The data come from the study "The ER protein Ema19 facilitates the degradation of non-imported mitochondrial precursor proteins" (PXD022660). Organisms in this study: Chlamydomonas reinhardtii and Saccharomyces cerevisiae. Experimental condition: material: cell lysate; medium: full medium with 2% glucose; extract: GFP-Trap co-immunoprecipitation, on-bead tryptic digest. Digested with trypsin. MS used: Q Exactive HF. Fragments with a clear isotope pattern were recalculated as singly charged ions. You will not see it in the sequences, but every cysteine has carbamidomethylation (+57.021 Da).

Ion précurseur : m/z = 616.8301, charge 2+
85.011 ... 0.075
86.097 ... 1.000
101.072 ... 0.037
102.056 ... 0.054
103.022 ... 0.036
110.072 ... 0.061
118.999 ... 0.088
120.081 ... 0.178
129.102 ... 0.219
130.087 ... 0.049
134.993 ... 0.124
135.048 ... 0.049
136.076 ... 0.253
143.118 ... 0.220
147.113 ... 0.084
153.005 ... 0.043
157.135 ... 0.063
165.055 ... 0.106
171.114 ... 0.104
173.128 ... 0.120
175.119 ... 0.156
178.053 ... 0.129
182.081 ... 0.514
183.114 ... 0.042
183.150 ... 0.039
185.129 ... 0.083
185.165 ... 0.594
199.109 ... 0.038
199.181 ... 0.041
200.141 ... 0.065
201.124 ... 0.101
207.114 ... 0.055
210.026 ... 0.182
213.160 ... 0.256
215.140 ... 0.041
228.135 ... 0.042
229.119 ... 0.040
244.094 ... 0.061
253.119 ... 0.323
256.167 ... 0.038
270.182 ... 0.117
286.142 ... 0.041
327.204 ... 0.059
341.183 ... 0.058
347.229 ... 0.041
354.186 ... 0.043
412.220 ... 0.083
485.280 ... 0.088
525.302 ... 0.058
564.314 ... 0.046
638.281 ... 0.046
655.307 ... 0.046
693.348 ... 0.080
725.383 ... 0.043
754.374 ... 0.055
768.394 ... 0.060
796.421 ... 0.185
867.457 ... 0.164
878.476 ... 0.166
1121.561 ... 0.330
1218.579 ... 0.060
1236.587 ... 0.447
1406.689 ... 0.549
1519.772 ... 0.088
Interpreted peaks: 182.081 is y1 | 253.119 is y2 | 213.160 is b2 | 327.204 is b3 | 725.383 is b7 | 796.421 is b8 | 867.457 is b9 | 185.165 is a2 | 256.167 is int. AAI | 341.183 is int. PTAA | 412.220 is int. PTAAA | 525.302 is int. PTAAAI | 86.097 is imm(L/I) | 102.056 is imm(E) | 136.076 is imm(Y)
Rank 1: IVNEPTAAAIAY
Conf.: confident
Molecular formula: C56H89N13O18
Theoretical neutral mass: 1231.6449 Da
Precursor error: +0.6 ppm
Matched intensity: 42%
Cleavages seen: 7 of 11
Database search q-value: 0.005
Taxon: Saccharomyces cerevisiae
Measured neutral mass: 1231.646 Da
Termini: one end was not made by the enzyme
Residues whose order the peaks leave open: I1-V2, E4-A7